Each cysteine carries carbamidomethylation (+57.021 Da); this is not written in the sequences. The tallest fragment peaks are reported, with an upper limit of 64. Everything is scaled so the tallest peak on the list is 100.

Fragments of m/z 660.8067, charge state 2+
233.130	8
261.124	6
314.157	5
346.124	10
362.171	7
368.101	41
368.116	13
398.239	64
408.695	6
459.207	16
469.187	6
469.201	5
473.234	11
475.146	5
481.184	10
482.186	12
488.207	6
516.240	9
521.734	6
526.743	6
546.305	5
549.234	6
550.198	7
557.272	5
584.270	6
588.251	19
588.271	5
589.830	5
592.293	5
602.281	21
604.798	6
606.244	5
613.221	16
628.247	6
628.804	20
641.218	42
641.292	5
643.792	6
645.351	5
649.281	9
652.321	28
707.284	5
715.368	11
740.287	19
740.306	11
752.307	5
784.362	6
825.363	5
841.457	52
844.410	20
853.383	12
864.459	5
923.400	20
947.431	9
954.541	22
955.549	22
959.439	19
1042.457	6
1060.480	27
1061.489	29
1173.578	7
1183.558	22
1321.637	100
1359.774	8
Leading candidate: M(+15.99)ITDEIEYYK (confidence 99%)
Molecular formula: C59H89N11O21S
Error: +2.5 ppm
Intensity explained: 24%
Observed mass: 1319.599 Da
Fragment matches:
233.130 a2
261.124 b2
362.171 b3
473.234 y3
521.734 y8-H2O 2+
584.270 y4-H2O
602.281 y4
606.244 b5
628.804 precursor-CH4SO 2+
715.368 y5
844.410 y6
947.431 b8-CH4SO
959.439 y7
1042.457 y8-H2O
1060.480 y8
1061.489 y8 13C
1173.578 y9

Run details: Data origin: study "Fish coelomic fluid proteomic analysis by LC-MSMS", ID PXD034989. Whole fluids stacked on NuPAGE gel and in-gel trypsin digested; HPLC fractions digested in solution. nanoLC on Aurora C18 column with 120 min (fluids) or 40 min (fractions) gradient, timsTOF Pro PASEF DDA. Enzymatic digestion was performed using trypsin. Spectrometer: timsTOF Pro.